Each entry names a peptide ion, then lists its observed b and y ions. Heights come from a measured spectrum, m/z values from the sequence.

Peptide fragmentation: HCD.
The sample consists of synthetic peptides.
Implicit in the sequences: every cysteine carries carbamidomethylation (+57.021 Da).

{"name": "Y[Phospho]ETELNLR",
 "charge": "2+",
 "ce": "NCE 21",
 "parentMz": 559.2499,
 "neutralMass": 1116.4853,
 "masses": [175.1190, 288.2030, 373.0795, 373.2138, 402.2459, 474.1272, 515.3300, 603.1698, 644.3726, 716.2538, 745.4203, 830.2968, 874.4629, 943.3809],
 "heights": [12, 12, 61, 4, 30, 15, 39, 10, 34, 8, 100, 4, 3, 4],
 "assignment": ["y_1", "y_2", "b_2", "y_6^2", "y_3", "b_3", "y_4", "b_4", "y_5", "b_5", "y_6", "b_6", "y_7", "b_7"]}

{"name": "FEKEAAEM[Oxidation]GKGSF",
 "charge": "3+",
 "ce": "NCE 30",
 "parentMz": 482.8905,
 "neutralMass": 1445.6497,
 "masses": [166.0863, 253.1183, 277.1183, 303.1501, 310.1397, 321.6494, 338.6687, 386.1707, 403.1900, 405.2133, 421.6893, 438.2347, 476.7077, 495.2562, 534.2559, 569.2659, 585.7766, 605.2930, 641.2926, 642.2916, 650.2979, 676.3301, 771.3342, 805.3727, 842.3713, 913.4084, 1042.4509],
 "heights": [100, 21, 26, 7, 4, 13, 10, 6, 12, 6, 3, 11, 4, 82, 17, 6, 43, 33, 28, 63, 28, 35, 16, 17, 6, 4, 5],
 "assignment": ["y_1", "y_2", "b_2", "b_5^2", "y_3", "y_6^2", "b_6^2", "y_7^2", "b_7^2", "b_3", "y_8^2", "y_4", "b_8^2", "y_5", "b_4", "b_10^2", "y_11^2", "b_5", "b_12^2", "y_6", "y_12^2", "b_6", "y_7", "b_7", "y_8", "y_9", "y_10"]}

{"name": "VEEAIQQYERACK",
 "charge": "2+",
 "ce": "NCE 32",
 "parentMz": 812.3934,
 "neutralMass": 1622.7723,
 "masses": [147.1128, 229.1183, 307.1435, 358.1609, 378.1806, 429.1980, 534.2817, 541.7560, 542.2820, 598.2980, 633.8166, 663.3243, 670.3406, 698.3379, 762.8592, 798.3992, 826.3876, 954.4462, 1082.5048, 1195.5889, 1246.6062, 1266.6260, 1317.6433, 1395.6686, 1477.6740, 1524.7111],
 "heights": [6, 63, 14, 43, 7, 56, 19, 8, 9, 12, 17, 16, 3, 24, 15, 2, 42, 61, 100, 39, 6, 23, 6, 21, 4, 3],
 "assignment": ["y_1", "b_2", "y_2", "b_3", "y_3", "b_4", "y_4", "y_8^2", "b_5", "y_9^2", "y_10^2", "y_5", "b_6", "y_11^2", "y_12^2", "b_7", "y_6", "y_7", "y_8", "y_9", "b_10", "y_10", "b_11", "y_11", "b_12", "y_12"]}

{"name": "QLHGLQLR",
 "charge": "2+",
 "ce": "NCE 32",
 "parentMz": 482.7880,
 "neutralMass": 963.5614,
 "masses": [175.1190, 242.1499, 288.2030, 362.2166, 379.2088, 416.2616, 418.7587, 436.2303, 529.3456, 549.3143, 586.3671, 723.4260, 836.5101],
 "heights": [11, 3, 5, 78, 6, 10, 4, 3, 12, 3, 100, 78, 3],
 "assignment": ["y_1", "b_2", "y_2", "y_6^2", "b_3", "y_3", "y_7^2", "b_4", "y_4", "b_5", "y_5", "y_6", "y_7"]}

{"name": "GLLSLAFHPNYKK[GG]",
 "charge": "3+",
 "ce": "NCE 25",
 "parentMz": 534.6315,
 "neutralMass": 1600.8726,
 "masses": [171.1128, 261.1557, 284.1969, 371.2289, 382.2085, 389.2507, 450.7379, 524.2722, 559.7907, 616.3328, 659.8488, 666.3569, 716.3908, 763.4097, 900.4686],
 "heights": [14, 4, 7, 3, 2, 1, 4, 7, 20, 31, 100, 2, 79, 13, 5],
 "assignment": ["b_2", "y_1", "b_3", "b_4", "y_5^2", "y_2", "y_6^2", "y_7^2", "y_8^2", "y_9^2", "y_10^2", "y_4", "y_11^2", "y_5", "y_6"]}

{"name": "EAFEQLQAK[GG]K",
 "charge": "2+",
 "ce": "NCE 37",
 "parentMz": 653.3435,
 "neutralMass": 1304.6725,
 "masses": [147.1128, 201.0870, 348.1554, 389.2507, 460.2878, 477.1980, 588.3464, 701.4304, 829.4890, 958.5316, 1105.6000],
 "heights": [43, 81, 16, 93, 100, 13, 47, 76, 30, 45, 10],
 "assignment": ["y_1", "b_2", "b_3", "y_2", "y_3", "b_4", "y_4", "y_5", "y_6", "y_7", "y_8"]}

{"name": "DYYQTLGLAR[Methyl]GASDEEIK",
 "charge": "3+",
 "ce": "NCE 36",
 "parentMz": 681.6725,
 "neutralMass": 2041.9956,
 "masses": [147.1128, 260.1969, 279.0975, 389.2395, 442.1609, 518.2820, 545.2804, 598.3090, 601.8224, 630.3331, 633.3090, 686.8752, 720.3410, 737.3990, 801.4283, 848.3996, 882.9600, 1259.6591, 1473.7908],
 "heights": [94, 84, 72, 6, 11, 25, 13, 4, 11, 57, 4, 49, 5, 100, 42, 13, 42, 12, 4],
 "assignment": ["y_1", "y_2", "b_2", "y_3", "b_3", "y_4", "y_10^2", "b_10^2", "y_11^2", "y_12^2", "y_5", "y_13^2", "y_6", "y_14^2", "y_15^2", "y_8", "y_16^2", "y_12", "y_14"]}

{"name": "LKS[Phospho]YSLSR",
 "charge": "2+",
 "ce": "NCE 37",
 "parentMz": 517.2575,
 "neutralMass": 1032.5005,
 "masses": [175.1190, 242.1863, 262.1510, 375.2350, 460.7155, 462.2671, 625.3304, 792.3287],
 "heights": [25, 37, 13, 12, 17, 40, 100, 14],
 "assignment": ["y_1", "b_2", "y_2", "y_3", "y_7^2", "y_4", "y_5", "y_6"]}

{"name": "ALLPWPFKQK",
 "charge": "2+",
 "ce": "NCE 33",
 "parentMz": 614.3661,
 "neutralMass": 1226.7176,
 "masses": [147.1128, 185.1284, 275.1714, 298.2125, 324.1974, 395.2653, 403.2664, 417.2371, 465.7634, 522.3055, 550.3348, 647.3875, 833.4669, 930.5196, 1043.6036],
 "heights": [5, 54, 4, 7, 2, 2, 8, 6, 31, 9, 4, 100, 17, 75, 6],
 "assignment": ["y_1", "b_2", "y_2", "b_3", "y_5^2", "b_4", "y_3", "y_6^2", "y_7^2", "y_8^2", "y_4", "y_5", "y_6", "y_7", "y_8"]}

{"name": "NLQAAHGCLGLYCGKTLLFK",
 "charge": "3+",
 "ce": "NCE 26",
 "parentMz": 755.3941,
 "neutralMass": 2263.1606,
 "masses": [147.1128, 228.1343, 294.1812, 356.1928, 427.2299, 483.7757, 498.2671, 511.7455, 565.3074, 621.3970, 635.3260, 650.3601, 806.5134, 815.4282, 852.3781, 883.9576, 919.4762, 954.9948, 965.4622, 966.5441, 986.0006, 1019.0240, 1022.4836, 1059.5348, 1129.6074, 1135.5677],
 "heights": [33, 42, 42, 33, 17, 17, 8, 25, 33, 8, 17, 17, 42, 58, 8, 83, 67, 100, 17, 50, 17, 75, 42, 8, 42, 42],
 "assignment": ["y_1", "b_2", "y_2", "b_3", "b_4", "y_8^2", "b_5", "b_10^2", "y_9^2", "y_5", "b_6", "y_11^2", "y_7", "y_14^2", "b_8", "y_15^2", "y_16^2", "y_17^2", "b_9", "y_8", "b_18^2", "y_18^2", "b_10", "b_19^2", "y_9", "b_11"]}

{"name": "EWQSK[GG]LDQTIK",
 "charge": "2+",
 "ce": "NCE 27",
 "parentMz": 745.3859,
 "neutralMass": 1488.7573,
 "masses": [147.1128, 260.1969, 316.1292, 361.2445, 444.1878, 480.2797, 489.3031, 523.7957, 587.8250, 604.3301, 672.3331, 680.8646, 717.4141, 959.5520, 1046.5841, 1174.6426, 1230.5750],
 "heights": [23, 11, 21, 14, 10, 6, 16, 10, 18, 41, 8, 15, 57, 27, 100, 39, 6],
 "assignment": ["y_1", "y_2", "b_2", "y_3", "b_3", "y_7^2", "y_4", "y_8^2", "y_9^2", "y_5", "b_10^2", "y_10^2", "y_6", "y_7", "y_8", "y_9", "b_9"]}

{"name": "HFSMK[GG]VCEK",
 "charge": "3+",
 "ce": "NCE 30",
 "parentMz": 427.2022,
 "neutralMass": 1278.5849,
 "masses": [147.1128, 268.1309, 276.1554, 285.1346, 372.1666, 373.1761, 436.1860, 503.2071, 535.2545, 745.3450, 777.3923],
 "heights": [17, 3, 21, 73, 29, 9, 88, 20, 100, 4, 6],
 "assignment": ["y_1", "y_4^2", "y_2", "b_2", "b_3", "b_5^2", "y_3", "b_4", "y_4", "b_5", "y_5"]}

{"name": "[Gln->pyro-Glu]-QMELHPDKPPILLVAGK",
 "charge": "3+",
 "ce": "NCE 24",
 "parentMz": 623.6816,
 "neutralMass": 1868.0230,
 "masses": [147.1128, 204.1343, 243.0798, 275.1714, 372.1224, 374.2398, 405.7760, 454.3024, 481.7237, 485.2065, 487.3239, 518.3499, 530.2501, 575.8633, 578.7764, 600.4079, 622.2654, 635.3184, 691.8605, 692.9192, 748.4025, 797.9367, 810.5447, 813.9825, 833.4553, 907.5975, 962.4400, 1059.4928],
 "heights": [10, 8, 3, 7, 10, 6, 5, 100, 2, 2, 7, 7, 30, 2, 7, 17, 74, 16, 6, 20, 5, 5, 25, 2, 3, 15, 26, 2],
 "assignment": ["y_1", "y_2", "b_2", "y_3", "b_3", "y_4", "y_8^2", "y_9^2", "b_8^2", "b_4", "y_5", "y_10^2", "b_9^2", "y_11^2", "b_10^2", "y_6", "b_5", "b_11^2", "b_12^2", "y_13^2", "b_13^2", "b_14^2", "y_8", "y_15^2", "b_15^2", "y_9", "b_8", "b_9"]}